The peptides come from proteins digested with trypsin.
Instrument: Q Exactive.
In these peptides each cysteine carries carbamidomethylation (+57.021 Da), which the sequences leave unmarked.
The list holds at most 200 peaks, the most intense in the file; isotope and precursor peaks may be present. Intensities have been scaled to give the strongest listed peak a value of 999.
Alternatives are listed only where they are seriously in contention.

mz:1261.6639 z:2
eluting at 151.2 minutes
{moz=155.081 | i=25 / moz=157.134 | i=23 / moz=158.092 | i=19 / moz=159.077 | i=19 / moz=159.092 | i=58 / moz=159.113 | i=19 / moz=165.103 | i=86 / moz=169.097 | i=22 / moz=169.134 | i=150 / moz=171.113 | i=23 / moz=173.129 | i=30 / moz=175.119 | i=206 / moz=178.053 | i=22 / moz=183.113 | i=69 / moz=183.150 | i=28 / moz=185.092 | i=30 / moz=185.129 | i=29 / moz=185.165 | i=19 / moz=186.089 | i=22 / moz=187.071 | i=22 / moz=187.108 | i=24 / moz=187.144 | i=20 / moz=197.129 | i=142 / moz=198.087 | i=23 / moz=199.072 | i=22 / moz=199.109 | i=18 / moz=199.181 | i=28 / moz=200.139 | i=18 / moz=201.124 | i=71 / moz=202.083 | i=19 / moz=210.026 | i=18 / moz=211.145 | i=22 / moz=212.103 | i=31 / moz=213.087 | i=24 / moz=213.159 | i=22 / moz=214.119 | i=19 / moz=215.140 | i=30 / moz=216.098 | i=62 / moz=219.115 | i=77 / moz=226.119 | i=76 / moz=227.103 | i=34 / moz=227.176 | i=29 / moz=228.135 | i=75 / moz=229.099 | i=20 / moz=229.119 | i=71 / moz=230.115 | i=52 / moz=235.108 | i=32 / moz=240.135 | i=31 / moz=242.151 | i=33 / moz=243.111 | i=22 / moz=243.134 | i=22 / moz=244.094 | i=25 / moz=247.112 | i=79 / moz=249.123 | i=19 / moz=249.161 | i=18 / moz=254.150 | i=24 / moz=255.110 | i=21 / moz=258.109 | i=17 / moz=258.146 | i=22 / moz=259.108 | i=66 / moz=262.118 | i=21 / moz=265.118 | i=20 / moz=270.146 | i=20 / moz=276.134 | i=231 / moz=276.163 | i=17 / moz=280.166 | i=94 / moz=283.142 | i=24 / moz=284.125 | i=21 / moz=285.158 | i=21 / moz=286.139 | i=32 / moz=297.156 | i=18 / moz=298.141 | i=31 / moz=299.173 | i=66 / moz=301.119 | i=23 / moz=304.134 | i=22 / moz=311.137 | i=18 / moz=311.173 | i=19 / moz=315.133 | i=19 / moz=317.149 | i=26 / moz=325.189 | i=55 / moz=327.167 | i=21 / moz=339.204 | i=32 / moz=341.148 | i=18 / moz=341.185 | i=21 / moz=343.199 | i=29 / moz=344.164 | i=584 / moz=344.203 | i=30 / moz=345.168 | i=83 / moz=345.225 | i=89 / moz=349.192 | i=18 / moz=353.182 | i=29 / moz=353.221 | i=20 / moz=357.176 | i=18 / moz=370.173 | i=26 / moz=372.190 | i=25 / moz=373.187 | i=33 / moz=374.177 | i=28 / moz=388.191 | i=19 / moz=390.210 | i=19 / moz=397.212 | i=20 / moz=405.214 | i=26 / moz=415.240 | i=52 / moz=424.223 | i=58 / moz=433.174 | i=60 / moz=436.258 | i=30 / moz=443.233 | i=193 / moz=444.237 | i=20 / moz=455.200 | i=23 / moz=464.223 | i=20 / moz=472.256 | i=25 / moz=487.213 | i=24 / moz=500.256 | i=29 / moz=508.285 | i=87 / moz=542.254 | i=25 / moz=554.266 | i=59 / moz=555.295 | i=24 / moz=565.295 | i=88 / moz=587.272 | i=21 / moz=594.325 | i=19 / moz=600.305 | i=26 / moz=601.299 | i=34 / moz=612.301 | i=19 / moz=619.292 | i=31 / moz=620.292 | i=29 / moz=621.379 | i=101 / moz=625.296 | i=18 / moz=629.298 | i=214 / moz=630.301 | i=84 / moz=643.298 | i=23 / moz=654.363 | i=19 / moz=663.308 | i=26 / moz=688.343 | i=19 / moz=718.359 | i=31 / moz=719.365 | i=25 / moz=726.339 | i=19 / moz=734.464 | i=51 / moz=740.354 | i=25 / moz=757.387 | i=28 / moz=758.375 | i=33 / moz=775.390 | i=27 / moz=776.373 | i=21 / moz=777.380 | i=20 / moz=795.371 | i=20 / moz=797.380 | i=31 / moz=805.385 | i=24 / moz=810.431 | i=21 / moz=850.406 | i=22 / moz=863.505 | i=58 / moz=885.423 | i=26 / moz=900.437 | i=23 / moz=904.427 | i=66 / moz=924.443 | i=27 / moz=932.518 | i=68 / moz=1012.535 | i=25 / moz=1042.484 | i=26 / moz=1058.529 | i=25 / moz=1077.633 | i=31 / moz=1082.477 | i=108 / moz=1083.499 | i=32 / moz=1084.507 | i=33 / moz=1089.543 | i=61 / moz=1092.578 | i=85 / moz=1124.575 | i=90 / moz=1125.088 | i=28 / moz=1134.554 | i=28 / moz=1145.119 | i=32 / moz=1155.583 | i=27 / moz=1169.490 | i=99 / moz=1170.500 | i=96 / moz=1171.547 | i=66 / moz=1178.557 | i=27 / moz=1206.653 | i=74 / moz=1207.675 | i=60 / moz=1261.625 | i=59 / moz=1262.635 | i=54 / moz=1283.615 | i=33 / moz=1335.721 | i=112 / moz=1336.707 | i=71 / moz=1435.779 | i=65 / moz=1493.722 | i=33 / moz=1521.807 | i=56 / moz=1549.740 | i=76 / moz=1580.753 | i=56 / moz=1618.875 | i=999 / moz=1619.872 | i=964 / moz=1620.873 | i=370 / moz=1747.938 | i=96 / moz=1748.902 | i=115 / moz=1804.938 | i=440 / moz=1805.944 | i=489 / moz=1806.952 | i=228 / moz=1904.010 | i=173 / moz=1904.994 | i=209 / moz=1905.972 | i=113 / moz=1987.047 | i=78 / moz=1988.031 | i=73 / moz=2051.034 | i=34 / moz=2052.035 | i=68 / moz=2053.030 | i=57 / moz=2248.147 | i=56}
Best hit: FQPVM(+15.99)VGEPSVEETIEILYGLR - 0.99
Modifications: oxidation on M5 | Chemical formula: C114H180N26O36S | Cleavages seen: 17 of 21 | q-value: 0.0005 | Residues whose order the peaks leave open: F1-Q2, S10-V11, T14-I15, G20-L21
Annotated peaks: {"175.119": "y(1)", "345.225": "y(3)", "508.285": "y(4)", "621.379": "y(5)", "734.464": "y(6)", "863.505": "y(7)", "1077.633": "y(9)", "1206.653": "y(10)", "1335.721": "y(11)", "1521.807": "y(13)", "1618.875": "y(14)", "1747.938": "y(15)", "1804.938": "y(16)", "1904.010": "y(17)", "2051.034": "y(18)", "276.134": "b(2)", "373.187": "b(3)", "472.256": "b(4)", "619.292": "b(5)", "718.359": "b(6)", "775.390": "b(7)", "904.427": "b(8)", "158.092": "y(1)-NH3", "1987.047": "y(18)-CH4SO", "259.108": "b(2)-NH3", "555.295": "b(5)-CH4SO", "654.363": "b(6)-CH4SO", "757.387": "b(7)-H2O", "284.125": "int GEP", "286.139": "int VGE", "304.134": "int M(+15.99)VG", "325.189": "int QPV", "344.164": "int PVM(+15.99)", "433.174": "int M(+15.99)VGE", "443.233": "int PVM(+15.99)V", "500.256": "int PVM(+15.99)VG", "629.298": "int PVM(+15.99)VGE", "643.298": "int PSVEET", "345.168": "int PVM(+15.99) iso1", "444.237": "int PVM(+15.99)V iso1", "630.301": "int PVM(+15.99)VGE iso1", "719.365": "b(6) iso1", "1619.872": "y(14) iso1", "1620.873": "y(14) iso2", "1805.944": "y(16) iso1", "1806.952": "y(16) iso2", "2052.035": "y(18) iso1", "2053.030": "y(18) iso2"}